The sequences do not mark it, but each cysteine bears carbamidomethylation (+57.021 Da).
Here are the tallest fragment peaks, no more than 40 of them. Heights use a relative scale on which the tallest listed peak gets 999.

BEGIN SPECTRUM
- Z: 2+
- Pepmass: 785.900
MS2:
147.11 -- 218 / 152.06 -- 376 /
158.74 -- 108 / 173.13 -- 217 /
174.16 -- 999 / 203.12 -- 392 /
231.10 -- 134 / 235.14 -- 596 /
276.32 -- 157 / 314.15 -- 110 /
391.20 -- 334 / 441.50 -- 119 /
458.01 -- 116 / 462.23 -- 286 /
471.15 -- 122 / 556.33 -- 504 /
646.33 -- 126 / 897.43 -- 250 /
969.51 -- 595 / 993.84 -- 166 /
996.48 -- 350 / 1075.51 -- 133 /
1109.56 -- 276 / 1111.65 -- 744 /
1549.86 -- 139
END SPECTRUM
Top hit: YVQALVFCDQISK
ID confidence: 0.90
PTMs: only the fixed ones; Elemental formula: C71H111N17O21S; Intensity explained: 32%; Source protein: ATP-dependent RNA helicase (mel-46, G5ED26)
Matched peaks:
147.11: y(1)
235.14: a(2)
391.20: b(3)
462.23: b(4)
646.33: y(11)-NH3++
897.43: y(7)
996.48: y(8)
1109.56: y(9)

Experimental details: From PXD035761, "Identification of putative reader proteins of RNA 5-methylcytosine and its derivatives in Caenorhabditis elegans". The sample originates from Caenorhabditis elegans. Sample conditions: material: whole worm lysate, RNA bait pulldown; time: gravid adult; medium: NGM plates with E. coli HB101. Protein digestion was performed with trypsin. Measurements were performed with Q Exactive as the instrument. Fragments with a clear isotope pattern were recalculated as singly charged ions.